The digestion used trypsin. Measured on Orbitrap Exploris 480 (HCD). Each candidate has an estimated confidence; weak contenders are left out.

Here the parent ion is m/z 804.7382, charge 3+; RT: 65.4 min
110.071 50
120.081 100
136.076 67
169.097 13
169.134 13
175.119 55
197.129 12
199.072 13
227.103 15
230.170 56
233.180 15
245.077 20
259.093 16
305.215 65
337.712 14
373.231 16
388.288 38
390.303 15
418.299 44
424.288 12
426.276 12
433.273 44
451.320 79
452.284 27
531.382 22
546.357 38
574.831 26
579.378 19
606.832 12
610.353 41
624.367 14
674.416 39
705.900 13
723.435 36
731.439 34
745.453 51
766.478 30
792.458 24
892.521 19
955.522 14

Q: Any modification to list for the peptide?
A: Yes. Modification(s): a TMTpro tag on the N-terminus and a TMTpro tag on K15.

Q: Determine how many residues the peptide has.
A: Number of residues: 15.

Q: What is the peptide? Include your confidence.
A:
1. (tmtpro)-QLQAFMDESTQCFQK(tmtpro): 0.99

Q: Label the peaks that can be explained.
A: 451.320 [y1] | 579.378 [y2] | 433.273 [b1] | 546.357 [b2] | 674.416 [b3] | 745.453 [b4] | 892.521 [b5] | 120.081 [Imm-F] | 305.215 [cleaved tag]

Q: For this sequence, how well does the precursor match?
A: theoretical_mz=804.7443; error=-7.6 ppm.

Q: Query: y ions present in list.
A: y1 and y2.